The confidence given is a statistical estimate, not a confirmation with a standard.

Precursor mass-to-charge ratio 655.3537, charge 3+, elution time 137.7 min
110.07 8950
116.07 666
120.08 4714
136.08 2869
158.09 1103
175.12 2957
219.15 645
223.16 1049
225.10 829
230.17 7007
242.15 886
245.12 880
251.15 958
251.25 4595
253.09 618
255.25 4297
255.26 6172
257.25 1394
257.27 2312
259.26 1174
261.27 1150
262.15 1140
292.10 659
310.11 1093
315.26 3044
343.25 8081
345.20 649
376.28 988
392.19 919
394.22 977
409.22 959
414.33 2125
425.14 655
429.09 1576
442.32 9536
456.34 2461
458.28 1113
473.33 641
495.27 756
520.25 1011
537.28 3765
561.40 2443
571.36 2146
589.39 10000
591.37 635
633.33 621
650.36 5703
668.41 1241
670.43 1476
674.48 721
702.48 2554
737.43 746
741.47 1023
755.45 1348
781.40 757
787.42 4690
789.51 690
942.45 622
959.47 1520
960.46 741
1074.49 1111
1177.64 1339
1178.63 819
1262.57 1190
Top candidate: [+229.1629]-LVFLSTDGDHLQFSR
Match confidence: 99%
Mods: a TMT 6/10/11-plex tag on the N-terminus; Elemental formula: C86[13C]4H139N22[15N]O26; Monoisotopic mass: 1963.0366 Da; Error: +1.4 ppm; Cleavages seen: 13 of 14; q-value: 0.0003; Neutral mass: 1963.039 Da; Stretches of unproven order: G8-D9
Ions assigned: 110.07 imm. H, 120.08 imm. F, 158.09 y1-NH3+, 175.12 y1+, 223.16 internal HL-CO, 225.10 internal DH-CO, 230.17 intact tag, 242.15 internal LQ, 245.12 y2-NH3+, 251.15 internal HL, 253.09 internal DH, 262.15 y2+, 310.11 internal GDH, 315.26 a1+, 343.25 b1+, 392.19 y3-NH3+, 394.22 y6++, 409.22 y3+, 414.33 a2+, 425.14 internal DGDH, 442.32 b2+, 520.25 y4-NH3+, 537.28 y4+, 561.40 a3+, 589.39 b3+, 633.33 y5-NH3+, 650.36 y5+, 674.48 a4+, 702.48 b4+, 787.42 y6+, 789.51 b5+, 942.45 y8-NH3+, 959.47 y8+, 1074.49 y9+, 1177.64 b9+, 1262.57 y11+

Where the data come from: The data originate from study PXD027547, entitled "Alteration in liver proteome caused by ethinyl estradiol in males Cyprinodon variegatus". Source organism: Cyprinodon variegatus. Sample conditions: run type: fraction series; material: liver; sex: male; TMT mix: 5 ethinyl estradiol 100 ng/L pools and 5 solvent control (DMSO) pools; time: 7 days exposure. Digestion was done with trypsin. For these measurements the instrument was LTQ Orbitrap Elite.